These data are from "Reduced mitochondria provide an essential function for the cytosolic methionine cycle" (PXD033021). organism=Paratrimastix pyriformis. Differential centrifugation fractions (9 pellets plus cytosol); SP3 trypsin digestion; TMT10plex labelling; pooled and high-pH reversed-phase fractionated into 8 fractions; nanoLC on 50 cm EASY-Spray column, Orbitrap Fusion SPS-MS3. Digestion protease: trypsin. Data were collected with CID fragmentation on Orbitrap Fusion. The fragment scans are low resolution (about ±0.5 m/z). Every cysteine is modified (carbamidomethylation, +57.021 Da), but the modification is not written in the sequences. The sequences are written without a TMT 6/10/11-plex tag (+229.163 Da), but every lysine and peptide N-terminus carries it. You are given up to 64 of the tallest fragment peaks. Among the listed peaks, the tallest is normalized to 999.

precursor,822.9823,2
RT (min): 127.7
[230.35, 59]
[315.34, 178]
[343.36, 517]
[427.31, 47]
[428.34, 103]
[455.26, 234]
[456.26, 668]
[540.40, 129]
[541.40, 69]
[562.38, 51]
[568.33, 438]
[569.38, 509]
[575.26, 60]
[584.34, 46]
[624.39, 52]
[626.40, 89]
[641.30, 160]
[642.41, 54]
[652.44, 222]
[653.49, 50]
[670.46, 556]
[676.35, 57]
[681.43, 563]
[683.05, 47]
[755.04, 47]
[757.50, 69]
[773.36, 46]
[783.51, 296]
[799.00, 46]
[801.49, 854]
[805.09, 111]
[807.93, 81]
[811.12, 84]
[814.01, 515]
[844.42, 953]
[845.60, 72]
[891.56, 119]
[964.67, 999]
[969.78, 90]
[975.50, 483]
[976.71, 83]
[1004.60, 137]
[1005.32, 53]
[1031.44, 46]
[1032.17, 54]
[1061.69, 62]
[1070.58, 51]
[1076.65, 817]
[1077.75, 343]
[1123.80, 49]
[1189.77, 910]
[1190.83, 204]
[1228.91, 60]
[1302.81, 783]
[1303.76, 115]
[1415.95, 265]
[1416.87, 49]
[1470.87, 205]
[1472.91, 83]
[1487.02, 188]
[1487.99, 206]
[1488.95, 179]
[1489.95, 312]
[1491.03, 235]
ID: LILTMPATASLER, 99%
PTMs: only the fixed ones
Error: +1.1 ppm
Explained intensity: 64%
Bonds covered: 9 of 12
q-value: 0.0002
From protein: Cysteine synthase (PAPYR_5938, A0ABQ8UGJ7)
Taxon: Paratrimastix pyriformis
Explained peaks:
  315.34 a1
  343.36 b1
  428.34 a2
  456.26 b2
  569.38 b3
  575.26 y5
  652.44 b4-H2O
  653.49 b4-H2O M+1
  670.46 b4
  676.35 y6
  773.36 a5
  783.51 b5-H2O
  801.49 b5
  814.01 p-H2O++
  844.42 y8
  845.60 y8 M+1
  969.78 b7
  975.50 y9
  1070.58 b8
  1076.65 y10
  1077.75 y10 M+1
  1123.80 b9-H2O
  1189.77 y11
  1190.83 y11 M+1
  1228.91 b10
  1302.81 y12
  1303.76 y12 M+1
  1470.87 b12